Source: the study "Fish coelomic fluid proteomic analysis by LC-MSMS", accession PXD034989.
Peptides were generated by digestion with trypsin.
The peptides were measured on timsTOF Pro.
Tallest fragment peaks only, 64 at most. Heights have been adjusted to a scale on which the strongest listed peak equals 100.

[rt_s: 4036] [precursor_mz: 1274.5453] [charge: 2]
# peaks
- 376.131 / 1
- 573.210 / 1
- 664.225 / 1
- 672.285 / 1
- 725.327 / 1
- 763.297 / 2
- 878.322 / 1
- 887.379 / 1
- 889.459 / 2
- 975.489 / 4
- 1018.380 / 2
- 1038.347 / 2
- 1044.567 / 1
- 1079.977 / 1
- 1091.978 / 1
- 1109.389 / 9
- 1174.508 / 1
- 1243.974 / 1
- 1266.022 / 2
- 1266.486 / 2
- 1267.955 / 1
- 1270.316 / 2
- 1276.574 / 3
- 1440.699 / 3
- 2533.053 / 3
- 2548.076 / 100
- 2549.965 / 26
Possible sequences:
1) ASDTEC[Carbamidomethyl]VDC[Carbamidomethyl]APGFYSPSGLNC[Carbamidomethyl]IK - probable
Modifications: carbamidomethylation on C6, carbamidomethylation on C9 and carbamidomethylation on C21 | Chemical formula: C106H162N28O39S3 | Calculated monoisotopic mass: 2547.0716 Da | Bonds covered: 6 of 22
Annotated peaks: b6 664.225, b7 763.297, b8 878.322, y9 975.489, b9 1038.347, b10 1109.389, p-17(2+) 1266.022, p 2548.076